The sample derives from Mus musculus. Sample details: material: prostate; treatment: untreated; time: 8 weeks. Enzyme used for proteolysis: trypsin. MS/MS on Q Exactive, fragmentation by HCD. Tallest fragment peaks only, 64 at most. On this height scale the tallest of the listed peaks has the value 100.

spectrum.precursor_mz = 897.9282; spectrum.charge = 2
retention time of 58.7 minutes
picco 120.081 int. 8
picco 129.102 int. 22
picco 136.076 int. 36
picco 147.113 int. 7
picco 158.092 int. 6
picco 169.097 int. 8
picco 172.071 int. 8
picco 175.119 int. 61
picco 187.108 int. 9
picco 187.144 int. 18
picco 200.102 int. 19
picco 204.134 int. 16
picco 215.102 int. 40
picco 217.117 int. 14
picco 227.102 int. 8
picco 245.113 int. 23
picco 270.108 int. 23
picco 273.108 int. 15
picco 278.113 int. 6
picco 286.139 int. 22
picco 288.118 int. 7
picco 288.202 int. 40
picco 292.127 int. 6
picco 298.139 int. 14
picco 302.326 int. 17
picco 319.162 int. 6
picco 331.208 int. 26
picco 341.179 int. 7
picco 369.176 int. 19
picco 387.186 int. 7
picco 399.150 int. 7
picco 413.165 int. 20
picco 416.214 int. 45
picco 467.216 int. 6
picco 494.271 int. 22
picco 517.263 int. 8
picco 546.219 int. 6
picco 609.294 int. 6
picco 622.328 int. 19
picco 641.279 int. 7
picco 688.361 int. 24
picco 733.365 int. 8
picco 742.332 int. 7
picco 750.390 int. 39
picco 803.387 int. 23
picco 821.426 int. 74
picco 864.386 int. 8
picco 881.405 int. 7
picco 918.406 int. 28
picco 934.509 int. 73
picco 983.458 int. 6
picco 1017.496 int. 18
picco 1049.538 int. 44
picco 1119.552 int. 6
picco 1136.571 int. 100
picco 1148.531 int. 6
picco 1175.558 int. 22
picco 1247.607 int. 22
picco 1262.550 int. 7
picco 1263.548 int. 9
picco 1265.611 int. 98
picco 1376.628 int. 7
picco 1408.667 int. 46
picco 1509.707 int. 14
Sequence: VDATE(me)ESDLAQQYGVR
Posterior probability: 0.90
Close rivals: none
Mods: methylation on E5
Chemical formula: C75H119N21O30
Monoisotopic mass: 1793.8432 Da
Precursor error: -0.7 ppm
Bonds covered: 13 of 15
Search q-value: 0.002
Organism: Mus musculus
Peak labels:
picco 120.081 int. 8 <n/a>
picco 129.102 int. 22 <n/a>
picco 136.076 int. 36 <imm Y>
picco 147.113 int. 7 <n/a>
picco 158.092 int. 6 <y(1)-17>
picco 169.097 int. 8 <n/a>
picco 172.071 int. 8 <n/a>
picco 175.119 int. 61 <y(1)>
picco 187.108 int. 9 <a(2)>
picco 187.144 int. 18 <n/a>
picco 200.102 int. 19 <int(AQ)>
picco 204.134 int. 16 <n/a>
picco 215.102 int. 40 <b(2)>
picco 217.117 int. 14 <int(TE(me)-28)>
picco 227.102 int. 8 <int(TE(me)-18)>
picco 245.113 int. 23 <int(TE(me))>
picco 270.108 int. 23 <int(DAT-18)>
picco 273.108 int. 15 <int(E(me)E)>
picco 278.113 int. 6 <n/a>
picco 286.139 int. 22 <b(3)>
picco 288.118 int. 7 <int(DAT)>
picco 288.202 int. 40 <n/a>
picco 292.127 int. 6 <int(QY)>
picco 298.139 int. 14 <n/a>
picco 302.326 int. 17 <n/a>
picco 319.162 int. 6 <n/a>
picco 331.208 int. 26 <y(3)>
picco 341.179 int. 7 <n/a>
picco 369.176 int. 19 <b(4)-18>
picco 387.186 int. 7 <b(4)>
picco 399.150 int. 7 <n/a>
picco 413.165 int. 20 <n/a>
picco 416.214 int. 45 <n/a>
picco 467.216 int. 6 <n/a>
picco 494.271 int. 22 <y(4)>
picco 517.263 int. 8 <n/a>
picco 546.219 int. 6 <n/a>
picco 609.294 int. 6 <n/a>
picco 622.328 int. 19 <y(5)>
picco 641.279 int. 7 <b(6)-18>
picco 688.361 int. 24 <n/a>
picco 733.365 int. 8 <y(6)-17>
picco 742.332 int. 7 <n/a>
picco 750.390 int. 39 <y(6)>
picco 803.387 int. 23 <n/a>
picco 821.426 int. 74 <y(7)>
picco 864.386 int. 8 <n/a>
picco 881.405 int. 7 <n/a>
picco 918.406 int. 28 <n/a>
picco 934.509 int. 73 <y(8)>
picco 983.458 int. 6 <n/a>
picco 1017.496 int. 18 <n/a>
picco 1049.538 int. 44 <y(9)>
picco 1119.552 int. 6 <y(10)-17>
picco 1136.571 int. 100 <y(10)>
picco 1148.531 int. 6 <n/a>
picco 1175.558 int. 22 <n/a>
picco 1247.607 int. 22 <y(11)-18>
picco 1262.550 int. 7 <n/a>
picco 1263.548 int. 9 <n/a>
picco 1265.611 int. 98 <y(11)>
picco 1376.628 int. 7 <n/a>
picco 1408.667 int. 46 <y(12)>
picco 1509.707 int. 14 <y(13)>